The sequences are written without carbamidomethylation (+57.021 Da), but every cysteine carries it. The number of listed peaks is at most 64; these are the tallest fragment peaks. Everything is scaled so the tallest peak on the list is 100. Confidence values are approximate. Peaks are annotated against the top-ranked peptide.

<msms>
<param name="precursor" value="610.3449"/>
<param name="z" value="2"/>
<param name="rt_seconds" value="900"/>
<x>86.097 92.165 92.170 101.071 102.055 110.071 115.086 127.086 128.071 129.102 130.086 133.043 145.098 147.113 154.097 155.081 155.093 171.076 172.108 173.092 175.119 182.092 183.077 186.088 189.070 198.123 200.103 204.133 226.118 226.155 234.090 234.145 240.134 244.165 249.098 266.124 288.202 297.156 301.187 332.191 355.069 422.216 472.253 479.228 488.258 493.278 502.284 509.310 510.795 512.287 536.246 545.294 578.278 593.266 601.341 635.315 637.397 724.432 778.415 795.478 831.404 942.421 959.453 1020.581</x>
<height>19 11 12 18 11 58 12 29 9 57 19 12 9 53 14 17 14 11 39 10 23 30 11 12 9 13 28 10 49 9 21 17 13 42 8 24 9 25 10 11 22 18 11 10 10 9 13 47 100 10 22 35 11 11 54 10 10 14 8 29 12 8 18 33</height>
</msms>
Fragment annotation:
147.113,y1
244.165,y2
509.310,y5
637.397,y6
724.432,y7
795.478,y8
1020.581,y10
510.795,y10^2+
200.103,b2
297.156,b3
129.102,y1-18
130.086,y1-17
226.155,y2-18
502.284,y10-17^2+
182.092,b2-18
183.077,b2-17
479.228,b5-17
101.071,a1
172.108,a2
601.341,parent-18^2+
198.123,PQ-28 internal
226.118,PQ internal
Likeliest peptide: QAPQASKPPAPK
ID confidence: 0.99
Modifications: none; Formula: C54H90N16O16; Share of listed intensity explained: 53%; Source protein: Oxidation resistance protein 1 (Oxr1, Q4KMM3); Order not fixed by the main ion series: Q1-A2, P8-A10

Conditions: The sample material stems from Mus musculus. Experimental condition: material: brain tryptic digest; dose: 100 ng peptide injected. Digest: trypsin. These are HCD spectra acquired on Q Exactive.